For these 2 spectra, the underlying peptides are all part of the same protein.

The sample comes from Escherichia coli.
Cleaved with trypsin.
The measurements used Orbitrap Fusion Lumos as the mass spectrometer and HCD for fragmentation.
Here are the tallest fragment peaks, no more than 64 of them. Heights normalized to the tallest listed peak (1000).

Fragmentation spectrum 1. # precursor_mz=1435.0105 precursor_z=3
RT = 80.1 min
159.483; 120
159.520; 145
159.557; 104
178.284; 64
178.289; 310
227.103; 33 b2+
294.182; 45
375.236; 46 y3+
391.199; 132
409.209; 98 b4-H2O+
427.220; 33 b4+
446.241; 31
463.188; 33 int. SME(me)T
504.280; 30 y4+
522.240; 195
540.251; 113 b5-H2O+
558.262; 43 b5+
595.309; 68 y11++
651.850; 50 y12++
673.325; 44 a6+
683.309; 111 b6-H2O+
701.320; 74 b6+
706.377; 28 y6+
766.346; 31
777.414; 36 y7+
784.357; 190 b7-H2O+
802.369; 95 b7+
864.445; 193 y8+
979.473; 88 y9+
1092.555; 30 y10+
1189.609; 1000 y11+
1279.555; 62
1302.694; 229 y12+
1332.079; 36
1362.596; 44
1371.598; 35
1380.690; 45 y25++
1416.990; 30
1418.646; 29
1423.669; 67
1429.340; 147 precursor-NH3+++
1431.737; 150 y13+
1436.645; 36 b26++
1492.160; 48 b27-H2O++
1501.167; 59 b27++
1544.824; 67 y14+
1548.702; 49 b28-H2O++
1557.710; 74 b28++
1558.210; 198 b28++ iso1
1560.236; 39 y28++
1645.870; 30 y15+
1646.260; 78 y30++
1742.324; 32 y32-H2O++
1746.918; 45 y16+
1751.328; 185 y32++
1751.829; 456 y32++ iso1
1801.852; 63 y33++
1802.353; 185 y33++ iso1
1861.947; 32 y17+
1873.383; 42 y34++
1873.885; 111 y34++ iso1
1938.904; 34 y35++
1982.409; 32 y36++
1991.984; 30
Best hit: EPISME(me)TPIGDDEDSHLGDFIEDTTLELPLDSATTESLR - 90%

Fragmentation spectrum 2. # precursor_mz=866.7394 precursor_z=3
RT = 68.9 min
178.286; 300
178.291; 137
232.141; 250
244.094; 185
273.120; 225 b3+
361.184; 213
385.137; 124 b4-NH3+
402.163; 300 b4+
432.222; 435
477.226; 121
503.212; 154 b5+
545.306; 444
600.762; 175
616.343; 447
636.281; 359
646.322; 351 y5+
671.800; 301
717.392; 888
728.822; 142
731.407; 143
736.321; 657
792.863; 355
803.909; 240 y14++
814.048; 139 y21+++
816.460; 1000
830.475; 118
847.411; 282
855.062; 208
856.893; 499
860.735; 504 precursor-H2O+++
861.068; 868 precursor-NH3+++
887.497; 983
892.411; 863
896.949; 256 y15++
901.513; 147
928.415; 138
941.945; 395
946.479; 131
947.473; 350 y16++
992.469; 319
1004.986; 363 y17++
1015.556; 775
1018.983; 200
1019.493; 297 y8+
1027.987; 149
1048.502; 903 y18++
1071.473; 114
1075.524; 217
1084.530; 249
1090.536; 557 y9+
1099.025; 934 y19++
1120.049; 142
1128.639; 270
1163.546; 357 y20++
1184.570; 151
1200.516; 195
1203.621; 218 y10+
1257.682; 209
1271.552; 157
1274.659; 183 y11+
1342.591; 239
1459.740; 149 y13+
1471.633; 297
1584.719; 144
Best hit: TGNETSDTWFNAAIAMNKPWSEK - 99%

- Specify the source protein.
  RNA polymerase sigma factor RpoD (rpoD, P00579).

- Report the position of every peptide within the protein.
  TGNETSDTWFNAAIAMNKPWSEK (307-329), EPISMETPIGDDEDSHLGDFIEDTTLELPLDSATTESLR (503-541).

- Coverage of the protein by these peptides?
  Coverage: 62 of 613 residues, 10%.